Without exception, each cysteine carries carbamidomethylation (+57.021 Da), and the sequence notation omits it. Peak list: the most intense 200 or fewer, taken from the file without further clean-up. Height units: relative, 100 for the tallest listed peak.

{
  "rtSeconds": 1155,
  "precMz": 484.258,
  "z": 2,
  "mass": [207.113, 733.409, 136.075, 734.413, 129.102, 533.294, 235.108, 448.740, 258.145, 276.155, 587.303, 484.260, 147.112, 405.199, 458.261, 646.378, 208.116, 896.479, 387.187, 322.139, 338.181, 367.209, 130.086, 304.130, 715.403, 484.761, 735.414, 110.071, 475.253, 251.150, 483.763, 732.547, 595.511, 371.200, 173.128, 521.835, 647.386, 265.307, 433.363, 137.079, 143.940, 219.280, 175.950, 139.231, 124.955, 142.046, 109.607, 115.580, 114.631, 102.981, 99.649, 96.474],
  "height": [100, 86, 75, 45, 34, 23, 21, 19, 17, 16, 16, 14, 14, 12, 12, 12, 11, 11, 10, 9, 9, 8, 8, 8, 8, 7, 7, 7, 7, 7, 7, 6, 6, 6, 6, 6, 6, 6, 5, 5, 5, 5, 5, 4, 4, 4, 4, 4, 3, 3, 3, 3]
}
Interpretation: AYSLKEEK - 99%
Mods: none | Matched intensity: 82% | Source protein: PKD domain containing protein (Fjoh_1410, A5FK25) | Observed mass: 966.501 Da | Cleavage: one end was not made by the enzyme
Fragment matches:
ion	m/z
a2	207.113
y6	733.409
imm Y	136.075
y6 13C	734.413
y1-H2O	129.102
y4	533.294
b2	235.108
y7++	448.740
y2-H2O	258.145
y2	276.155
precursor++	484.260
y1	147.112
y3	405.199
internal SLKE	458.261
y5	646.378
a2 13C	208.116
y7	896.479
y3-H2O	387.187
b3	322.139
y6++	367.209
y1-NH3	130.086
b3-H2O	304.130
y6-H2O	715.403
precursor++ 13C	484.761
y6 13C2	735.414
precursor-H2O++	475.253
y5 13C	647.386
imm Y 13C	137.079

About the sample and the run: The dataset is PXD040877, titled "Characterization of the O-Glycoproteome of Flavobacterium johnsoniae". This one is from Flavobacterium johnsoniae UW101. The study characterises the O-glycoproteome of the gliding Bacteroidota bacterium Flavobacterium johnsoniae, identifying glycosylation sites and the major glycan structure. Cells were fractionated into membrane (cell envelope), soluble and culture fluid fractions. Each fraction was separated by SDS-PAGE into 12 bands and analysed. Sample details: strain: UW101; extract: SDS-PAGE gel bands, trypsin digest. Proteolysis: trypsin. The instrument used was Orbitrap Fusion Lumos.